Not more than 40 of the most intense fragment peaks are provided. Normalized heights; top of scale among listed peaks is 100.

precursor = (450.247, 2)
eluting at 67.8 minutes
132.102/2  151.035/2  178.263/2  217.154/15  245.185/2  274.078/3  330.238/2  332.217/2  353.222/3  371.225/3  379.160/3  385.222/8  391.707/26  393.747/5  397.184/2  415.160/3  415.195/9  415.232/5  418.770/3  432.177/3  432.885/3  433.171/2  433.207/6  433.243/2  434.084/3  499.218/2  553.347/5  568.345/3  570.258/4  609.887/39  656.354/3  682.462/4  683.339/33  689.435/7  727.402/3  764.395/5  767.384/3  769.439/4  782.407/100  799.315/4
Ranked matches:
1. TAYYALVV [firm]
Modifications: none
Taxon: Homo sapiens
Measured neutral mass: 898.479 Da
Order not shown by the fragments: T1-A2
Peak annotations: 217.154 y2; 330.238 y3; 727.402 y6; 499.218 b4; 570.258 b5; 683.339 b6; 782.407 b7; 764.395 b7-H2O

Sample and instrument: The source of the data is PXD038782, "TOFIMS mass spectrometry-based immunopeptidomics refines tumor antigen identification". Sample: Homo sapiens. Recorded for this sample: extract: HLA ligand immunoaffinity purification; method: Orbitrap Fusion Lumos DDA. No protease was used to prepare these peptides. Dissociation method: CID.